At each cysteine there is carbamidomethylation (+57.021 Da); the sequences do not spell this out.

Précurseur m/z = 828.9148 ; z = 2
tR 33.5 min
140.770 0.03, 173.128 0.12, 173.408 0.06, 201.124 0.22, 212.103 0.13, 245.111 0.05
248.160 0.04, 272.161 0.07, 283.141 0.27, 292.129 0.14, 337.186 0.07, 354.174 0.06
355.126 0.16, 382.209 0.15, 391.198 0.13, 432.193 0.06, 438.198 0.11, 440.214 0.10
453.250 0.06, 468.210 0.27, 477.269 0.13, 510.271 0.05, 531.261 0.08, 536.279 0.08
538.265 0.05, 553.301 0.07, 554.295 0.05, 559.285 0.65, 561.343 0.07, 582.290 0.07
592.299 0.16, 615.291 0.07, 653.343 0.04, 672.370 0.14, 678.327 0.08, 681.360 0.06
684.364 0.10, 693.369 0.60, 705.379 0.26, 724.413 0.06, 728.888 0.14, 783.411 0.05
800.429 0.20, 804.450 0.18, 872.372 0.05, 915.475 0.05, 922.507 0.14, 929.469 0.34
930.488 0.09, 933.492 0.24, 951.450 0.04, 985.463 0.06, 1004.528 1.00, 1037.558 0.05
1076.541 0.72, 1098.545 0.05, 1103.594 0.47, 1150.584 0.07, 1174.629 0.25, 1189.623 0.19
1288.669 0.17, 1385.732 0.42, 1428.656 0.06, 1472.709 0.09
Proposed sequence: IAN[Ammonia-loss]GEIFEQIPASER (likely)
Neutral mass: 1655.815 Da
Labelled peaks:
- y3, 391.198
- y5, 559.285
- y6, 672.370
- y7, 800.429
- y8, 929.469
- y9, 1076.541
- y10, 1189.623
- y13, 1472.709
- b5, 468.210
- b9, 985.463
- b10, 1098.545
- a5, 440.214
- internal AN[Ammonia-loss]GE, 355.126

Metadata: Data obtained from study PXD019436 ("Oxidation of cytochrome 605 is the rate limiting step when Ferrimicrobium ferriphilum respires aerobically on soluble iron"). The sample is from Ferrimicrobium acidiphilum DSM 19497. Protease for the digest: trypsin. Instrument and fragmentation method: Orbitrap Fusion, HCD.